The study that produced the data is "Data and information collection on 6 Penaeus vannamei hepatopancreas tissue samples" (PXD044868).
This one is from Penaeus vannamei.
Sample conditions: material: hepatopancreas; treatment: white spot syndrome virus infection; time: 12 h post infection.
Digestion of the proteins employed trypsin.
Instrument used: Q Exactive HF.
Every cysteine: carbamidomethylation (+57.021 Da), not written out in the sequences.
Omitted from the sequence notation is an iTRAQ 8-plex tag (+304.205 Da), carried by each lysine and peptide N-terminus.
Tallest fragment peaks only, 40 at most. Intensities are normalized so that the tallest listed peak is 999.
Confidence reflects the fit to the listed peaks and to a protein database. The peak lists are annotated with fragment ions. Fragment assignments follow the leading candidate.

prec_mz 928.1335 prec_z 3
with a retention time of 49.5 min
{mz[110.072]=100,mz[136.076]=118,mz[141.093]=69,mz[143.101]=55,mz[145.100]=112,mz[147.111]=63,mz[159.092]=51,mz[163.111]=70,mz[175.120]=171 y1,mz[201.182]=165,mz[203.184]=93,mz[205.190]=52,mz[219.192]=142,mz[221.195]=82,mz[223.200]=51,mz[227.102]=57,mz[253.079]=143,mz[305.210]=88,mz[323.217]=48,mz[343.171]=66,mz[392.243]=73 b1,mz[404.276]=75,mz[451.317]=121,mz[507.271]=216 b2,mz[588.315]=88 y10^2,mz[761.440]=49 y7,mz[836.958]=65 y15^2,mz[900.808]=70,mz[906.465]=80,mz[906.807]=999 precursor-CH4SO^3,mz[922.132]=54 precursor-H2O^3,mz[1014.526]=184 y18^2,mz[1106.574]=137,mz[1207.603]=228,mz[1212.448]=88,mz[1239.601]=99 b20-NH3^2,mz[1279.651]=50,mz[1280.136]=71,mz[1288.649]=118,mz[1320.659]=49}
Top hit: SDM(+15.99)TPEELAALEREEFATGPLR [0.90]
Modified residues: oxidation on M3
Chemical formula: C112[13C]7H192N31[15N]O42S
Monoisotopic mass: 2781.3798 Da
Mass error: -0.4 ppm
Cleavages seen: 7 of 21
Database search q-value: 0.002
Measured neutral mass: 2781.379 Da